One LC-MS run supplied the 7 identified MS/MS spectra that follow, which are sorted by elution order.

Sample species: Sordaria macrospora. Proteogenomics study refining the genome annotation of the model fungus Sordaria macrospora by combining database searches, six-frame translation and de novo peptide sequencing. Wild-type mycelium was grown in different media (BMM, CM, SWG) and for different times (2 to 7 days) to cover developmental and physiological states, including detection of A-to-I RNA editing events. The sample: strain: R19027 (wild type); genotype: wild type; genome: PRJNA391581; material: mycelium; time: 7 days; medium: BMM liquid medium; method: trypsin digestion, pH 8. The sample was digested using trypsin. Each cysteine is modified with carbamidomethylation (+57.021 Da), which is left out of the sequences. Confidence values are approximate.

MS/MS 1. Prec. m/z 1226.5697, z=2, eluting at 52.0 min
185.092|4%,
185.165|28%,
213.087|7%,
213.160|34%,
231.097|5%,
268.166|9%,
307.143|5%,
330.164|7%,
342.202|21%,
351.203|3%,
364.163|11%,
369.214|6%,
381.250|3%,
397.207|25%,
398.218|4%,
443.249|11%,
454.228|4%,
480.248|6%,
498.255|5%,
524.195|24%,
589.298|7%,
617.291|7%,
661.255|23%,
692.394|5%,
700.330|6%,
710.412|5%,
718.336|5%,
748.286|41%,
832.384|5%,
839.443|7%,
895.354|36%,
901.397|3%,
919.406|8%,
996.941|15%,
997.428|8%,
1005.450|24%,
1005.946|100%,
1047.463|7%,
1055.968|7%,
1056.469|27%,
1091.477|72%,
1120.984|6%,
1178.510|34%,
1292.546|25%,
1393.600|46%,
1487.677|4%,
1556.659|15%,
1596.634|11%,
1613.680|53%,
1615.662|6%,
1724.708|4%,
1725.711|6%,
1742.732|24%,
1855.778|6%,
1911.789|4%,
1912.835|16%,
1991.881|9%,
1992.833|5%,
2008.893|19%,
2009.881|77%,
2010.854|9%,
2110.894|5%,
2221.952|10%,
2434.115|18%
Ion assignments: 307.143 y2 +CK; 364.163 y3 +G; 524.195 y4 +C; 661.255 y5 +H; 748.286 y6 +S; 895.354 y7 +F; 1091.477 y9 +PV; 1178.510 y10 +S; 1292.546 y11 +N; 1393.600 y12 +T; 1556.659 y13 +Y; 1613.680 y14 +G; 1742.732 y15 +E; 1912.835 y17 +GL; 2009.881 y18 +P; 1005.450 y18(2+); 1055.968 y19(2+) +T; 213.160 b2 +IV; 342.202 b3 +E; 443.249 b4 +T; 710.412 b7 +PGL; 839.443 b8 +E; 1724.708 y15-H2O; 1725.711 y15-NH3; 919.406 y16-H2O(2+); 1991.881 y18-H2O; 996.941 y18-NH3(2+); 1047.463 y19-NH3(2+); 2221.952 y20-H2O; 692.394 b7-H2O; 185.165 a2; 185.092 internal-SP; 213.087 internal-ET-H2O; 231.097 internal-ET; 268.166 internal-PGL; 330.164 internal-VET; 369.214 internal-TPGL; 397.207 internal-PGLE; 454.228 internal-PGLEG; 617.291 internal-PGLEGY
Suggested sequence: IVETPGLEGYTNSPVFSHCGCK
Confidence in the match: firm, 99%

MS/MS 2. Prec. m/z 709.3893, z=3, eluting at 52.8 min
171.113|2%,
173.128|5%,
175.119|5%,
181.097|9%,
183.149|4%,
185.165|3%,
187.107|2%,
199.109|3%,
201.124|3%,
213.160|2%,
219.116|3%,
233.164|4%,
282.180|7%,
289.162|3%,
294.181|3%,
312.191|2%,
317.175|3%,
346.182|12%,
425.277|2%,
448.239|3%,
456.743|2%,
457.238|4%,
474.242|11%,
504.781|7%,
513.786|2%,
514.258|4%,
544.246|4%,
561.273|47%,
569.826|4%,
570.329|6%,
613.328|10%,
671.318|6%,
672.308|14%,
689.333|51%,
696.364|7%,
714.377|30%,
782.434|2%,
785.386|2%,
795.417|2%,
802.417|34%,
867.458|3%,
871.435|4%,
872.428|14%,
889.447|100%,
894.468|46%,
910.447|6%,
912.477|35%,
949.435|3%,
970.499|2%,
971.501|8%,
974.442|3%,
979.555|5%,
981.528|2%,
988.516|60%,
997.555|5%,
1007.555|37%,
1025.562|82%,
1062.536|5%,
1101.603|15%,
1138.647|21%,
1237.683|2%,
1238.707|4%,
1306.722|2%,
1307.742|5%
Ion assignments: 175.119 y1 +R; 289.162 y2 +N; 346.182 y3 +G; 474.242 y4 +Q; 561.273 y5 +S; 689.333 y6 +Q; 802.417 y7 +L; 889.447 y8 +S; 988.516 y9 +V; 1101.603 y10 +I; 514.258 b5; 613.328 b6 +V; 714.377 b7 +T; 912.477 b9 +PT; 456.743 b9(2+); 1025.562 b10 +L; 1138.647 b11 +I; 569.826 b11(2+); 544.246 y5-NH3; 671.318 y6-H2O; 672.308 y6-NH3; 785.386 y7-NH3; 871.435 y8-H2O; 872.428 y8-NH3; 970.499 y9-H2O; 696.364 b7-H2O; 894.468 b9-H2O; 1007.555 b10-H2O; 171.113 internal-TP-CO; 173.128 internal-VT-CO; 181.097 internal-TP-H2O; 185.165 internal-IV-CO; 187.107 internal-VS; 199.109 internal-TP; 201.124 internal-VT; 213.160 internal-IV; 294.181 internal-PTL-H2O; 312.191 internal-PTL; 425.277 internal-PTLI; 457.238 internal-LQSQ
Suggested sequence: KAQADVTPTLIVSLQSQGNR
Confidence in the match: firm, 99%

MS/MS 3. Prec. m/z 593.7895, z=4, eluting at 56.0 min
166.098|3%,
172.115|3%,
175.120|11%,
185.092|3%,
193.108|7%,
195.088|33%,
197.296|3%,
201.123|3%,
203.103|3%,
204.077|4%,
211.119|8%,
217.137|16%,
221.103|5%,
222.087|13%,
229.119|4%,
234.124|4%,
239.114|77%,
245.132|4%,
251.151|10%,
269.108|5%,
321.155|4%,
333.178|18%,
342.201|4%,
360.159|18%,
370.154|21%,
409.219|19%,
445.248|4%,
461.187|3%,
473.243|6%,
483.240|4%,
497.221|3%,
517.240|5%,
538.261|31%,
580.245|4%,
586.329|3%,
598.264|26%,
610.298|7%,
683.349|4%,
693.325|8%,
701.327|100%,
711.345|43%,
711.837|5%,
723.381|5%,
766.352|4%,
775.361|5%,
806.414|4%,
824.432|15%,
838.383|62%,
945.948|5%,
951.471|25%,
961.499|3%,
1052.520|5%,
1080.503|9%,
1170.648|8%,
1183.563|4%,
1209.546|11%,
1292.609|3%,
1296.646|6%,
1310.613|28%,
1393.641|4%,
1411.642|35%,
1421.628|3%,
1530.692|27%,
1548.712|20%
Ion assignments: 175.120 y1 +R; 409.219 y3 +AY; 538.261 y4 +E; 701.327 y5 +Y; 838.383 y6 +H; 951.471 y7 +L; 1080.503 y8 +E; 1209.546 y9 +E; 1310.613 y10 +T; 1411.642 y11 +T; 1548.712 y12 +H; 239.114 b2 +TH; 370.154 b3 +M; 483.240 b4 +L; 598.264 b5 +D; 711.345 b6 +L; 824.432 b7 +I; 961.499 b8 +H; 1292.609 b11 +TTE; 321.155 y2-NH3; 1393.641 y11-H2O; 1530.692 y12-H2O; 766.352 y12-NH3(2+); 221.103 b2-H2O; 580.245 b5-H2O; 806.414 b7-H2O; 211.119 a2; 185.092 internal-TT-H2O; 201.123 internal-LD-CO; 203.103 internal-TT; 217.137 internal-ML-CO; 229.119 internal-LD; 245.132 internal-ML; 251.151 internal-IH; 269.108 internal-HM; 342.201 internal-LDL; 360.159 internal-MLD; 461.187 internal-TTEE; 473.243 internal-MLDL; 497.221 internal-HMLD
Suggested sequence: THMLDLIHTTEELHYEAYR
Confidence in the match: firm, 99%

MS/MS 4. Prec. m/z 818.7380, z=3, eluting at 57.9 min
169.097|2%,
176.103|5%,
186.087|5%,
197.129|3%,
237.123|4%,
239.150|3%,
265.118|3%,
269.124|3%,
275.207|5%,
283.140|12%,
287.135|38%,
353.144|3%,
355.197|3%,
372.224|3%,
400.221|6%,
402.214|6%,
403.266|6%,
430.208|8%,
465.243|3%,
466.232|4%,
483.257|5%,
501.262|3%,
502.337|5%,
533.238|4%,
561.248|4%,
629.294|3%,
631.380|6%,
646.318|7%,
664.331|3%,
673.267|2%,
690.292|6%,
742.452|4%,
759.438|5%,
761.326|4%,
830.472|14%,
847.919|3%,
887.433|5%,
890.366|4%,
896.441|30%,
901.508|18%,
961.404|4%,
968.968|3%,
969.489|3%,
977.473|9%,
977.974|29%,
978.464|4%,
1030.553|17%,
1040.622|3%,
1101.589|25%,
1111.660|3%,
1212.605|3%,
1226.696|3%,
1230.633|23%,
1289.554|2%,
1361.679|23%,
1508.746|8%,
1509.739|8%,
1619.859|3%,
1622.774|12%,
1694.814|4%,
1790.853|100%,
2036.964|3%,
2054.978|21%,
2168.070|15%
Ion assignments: 275.207 y2 +KK; 403.266 y3 +Q; 502.337 y4 +V; 631.380 y5 +E; 759.438 y6 +Q; 830.472 y7 +A; 901.508 y8 +A; 1030.553 y9 +E; 1101.589 y10 +A; 1230.633 y11 +E; 1361.679 y12 +M; 1508.746 y13 +F; 1622.774 y14 +N; 1790.853 y16 +PA; 977.473 y17(2+) +Y; 2054.978 y18 +T; 2168.070 y19 +L; 287.135 b3 +TGQ; 400.221 b4 +L; 501.262 b5 +T; 664.331 b6 +Y; 1212.605 y11-H2O; 887.433 y16-NH3(2+); 968.968 y17-NH3(2+); 2036.964 y18-H2O; 269.124 b3-H2O; 483.257 b5-H2O; 646.318 b6-H2O; 372.224 a4; 169.097 internal-PA; 186.087 internal-GQ; 237.123 internal-TY-CO; 265.118 internal-TY; 283.140 internal-PAN; 430.208 internal-PANF; 561.248 internal-PANFM; 690.292 internal-PANFME; 1509.739 y13+i
Suggested sequence: TGQLTYPANFMEAEAAQEVQKK
Confidence in the match: firm, 99%

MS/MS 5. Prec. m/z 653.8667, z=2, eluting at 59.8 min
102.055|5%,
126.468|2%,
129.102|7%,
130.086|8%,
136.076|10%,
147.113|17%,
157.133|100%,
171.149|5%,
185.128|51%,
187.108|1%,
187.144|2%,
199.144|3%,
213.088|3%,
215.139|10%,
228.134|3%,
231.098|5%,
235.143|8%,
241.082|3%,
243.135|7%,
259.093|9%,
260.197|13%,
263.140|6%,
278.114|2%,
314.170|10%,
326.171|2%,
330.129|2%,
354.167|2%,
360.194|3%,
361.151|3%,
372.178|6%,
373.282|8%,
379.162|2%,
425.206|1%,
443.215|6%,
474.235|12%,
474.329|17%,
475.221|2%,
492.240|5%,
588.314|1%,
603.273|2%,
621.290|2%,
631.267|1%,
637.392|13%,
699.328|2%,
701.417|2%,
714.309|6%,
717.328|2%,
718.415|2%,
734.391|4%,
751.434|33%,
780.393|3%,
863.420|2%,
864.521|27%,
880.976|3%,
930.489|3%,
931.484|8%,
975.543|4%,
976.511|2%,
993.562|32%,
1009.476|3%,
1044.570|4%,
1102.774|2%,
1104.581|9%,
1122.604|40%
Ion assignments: 147.113 y1 +K; 260.197 y2 +I; 373.282 y3 +L; 474.329 y4 +T; 637.392 y5 +Y; 751.434 y6 +N; 864.521 y7 +L; 993.562 y8 +E; 1122.604 y9 +E; 185.128 b2 +AL; 314.170 b3 +E; 443.215 b4 +E; 129.102 y1-H2O; 130.086 y1-NH3; 975.543 y8-H2O; 425.206 b4-H2O; 157.133 a2; 187.144 internal-TL-CO; 215.139 internal-TL; 228.134 internal-LN; 231.098 internal-EE-CO; 241.082 internal-EE-H2O; 243.135 internal-LE; 259.093 internal-EE; 278.114 internal-NY; 354.167 internal-LEE-H2O; 361.151 internal-NYT-H2O; 372.178 internal-LEE; 379.162 internal-NYT; 102.055 immonium E; 136.076 immonium Y
Suggested sequence: ALEELNYTLIK
Confidence in the match: firm, 99%

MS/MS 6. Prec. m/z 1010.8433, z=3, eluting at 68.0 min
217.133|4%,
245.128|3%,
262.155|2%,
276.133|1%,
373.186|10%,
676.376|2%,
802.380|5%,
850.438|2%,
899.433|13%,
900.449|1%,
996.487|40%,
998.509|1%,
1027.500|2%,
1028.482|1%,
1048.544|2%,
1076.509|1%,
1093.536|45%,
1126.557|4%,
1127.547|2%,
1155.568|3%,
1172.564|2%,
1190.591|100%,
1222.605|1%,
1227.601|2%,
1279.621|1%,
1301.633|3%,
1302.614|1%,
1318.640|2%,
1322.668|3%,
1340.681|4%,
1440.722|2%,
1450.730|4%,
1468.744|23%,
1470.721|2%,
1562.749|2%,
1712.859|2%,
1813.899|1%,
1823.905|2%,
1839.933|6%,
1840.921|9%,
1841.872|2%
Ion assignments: 802.380 y8; 899.433 y9 +P; 996.487 y10 +P; 1093.536 y11 +P; 1190.591 y12 +P; 1318.640 y13 +Q; 1126.557 b11; 1227.601 b12 +T; 1340.681 b13 +I; 1468.744 b14 +Q; 1712.859 b16 +PF; 1840.921 b17 +Q; 1076.509 y11-NH3; 1301.633 y13-NH3; 1322.668 b13-H2O; 1450.730 b14-H2O; 1823.905 b17-NH3; 217.133 internal-PF-CO; 245.128 internal-PF; 276.133 internal-FQ; 373.186 internal-QPF; 676.376 internal-PHVTIQ
Suggested sequence: EALSAFSSPHVTIQPFQPPPPPNSASGNR
Confidence in the match: good, 90%

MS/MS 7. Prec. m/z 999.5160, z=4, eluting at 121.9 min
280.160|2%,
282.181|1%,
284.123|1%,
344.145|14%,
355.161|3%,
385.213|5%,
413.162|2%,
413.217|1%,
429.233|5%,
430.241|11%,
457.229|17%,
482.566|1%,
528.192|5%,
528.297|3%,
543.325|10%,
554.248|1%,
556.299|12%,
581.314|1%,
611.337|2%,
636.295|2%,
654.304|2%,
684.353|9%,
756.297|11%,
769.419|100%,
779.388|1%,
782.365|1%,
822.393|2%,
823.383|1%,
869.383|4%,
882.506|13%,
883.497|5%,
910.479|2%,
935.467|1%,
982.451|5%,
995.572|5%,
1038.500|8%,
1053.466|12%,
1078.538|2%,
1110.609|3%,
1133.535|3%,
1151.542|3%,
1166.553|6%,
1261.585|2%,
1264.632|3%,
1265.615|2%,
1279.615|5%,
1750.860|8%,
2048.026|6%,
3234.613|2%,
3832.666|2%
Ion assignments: 430.241 y4; 543.325 y5 +L; 769.419 y7 +PE; 385.213 y7(2+); 882.506 y8 +L; 995.572 y9 +L; 1110.609 y10 +D; 1750.860 y16; 2048.026 y19 +PSL; 344.145 b3 +DID; 457.229 b4 +L; 556.299 b5 +V; 684.353 b6 +Q; 1038.500 b9 +PQE; 413.217 y4-NH3; 429.233 a4; 282.181 internal-PAL; 284.123 internal-PAD; 355.161 internal-PQE; 528.192 internal-PADED; 611.337 internal-PALSEL; 654.304 internal-PQEPTT
Suggested sequence: DIDLVQPQEPTTPALSELPSLPADEDLDLLPELPASR
Confidence in the match: good, 90%